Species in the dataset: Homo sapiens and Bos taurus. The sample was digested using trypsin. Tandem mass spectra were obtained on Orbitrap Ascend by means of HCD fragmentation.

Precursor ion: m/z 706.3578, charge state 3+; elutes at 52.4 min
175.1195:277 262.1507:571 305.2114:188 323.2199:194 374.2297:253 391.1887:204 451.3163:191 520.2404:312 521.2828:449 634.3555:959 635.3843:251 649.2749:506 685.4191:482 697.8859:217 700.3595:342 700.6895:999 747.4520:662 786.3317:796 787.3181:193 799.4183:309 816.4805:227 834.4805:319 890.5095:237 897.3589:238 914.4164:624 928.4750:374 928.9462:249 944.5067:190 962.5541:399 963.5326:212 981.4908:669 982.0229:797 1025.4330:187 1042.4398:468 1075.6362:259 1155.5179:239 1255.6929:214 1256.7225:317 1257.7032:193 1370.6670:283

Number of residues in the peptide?
Residues: 15.

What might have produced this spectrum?
1. [TMTpro]-SELLSQLQQHEEESR [high, 99%]

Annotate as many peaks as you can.
700.6895,precursor-NH3³⁺
786.3317,y6
747.4520,b4
262.1507,y2
649.2749,y5
1042.4398,y8
521.2828,b2
962.5541,b6
928.4750,b13²⁺
700.3595,precursor-H2O³⁺
834.4805,b5
520.2404,y4
799.4183,b11²⁺
175.1195,y1
1075.6362,b7
1155.5179,y9
897.3589,y7-NH3
816.4805,b5-H2O
391.1887,y3
305.2114,intact tag
1025.4330,y8-NH3

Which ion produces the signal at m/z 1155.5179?
The peak at m/z 1155.5179 is assigned to y9, which represents the last 9 residues (LQQHEEESR), charge 1+.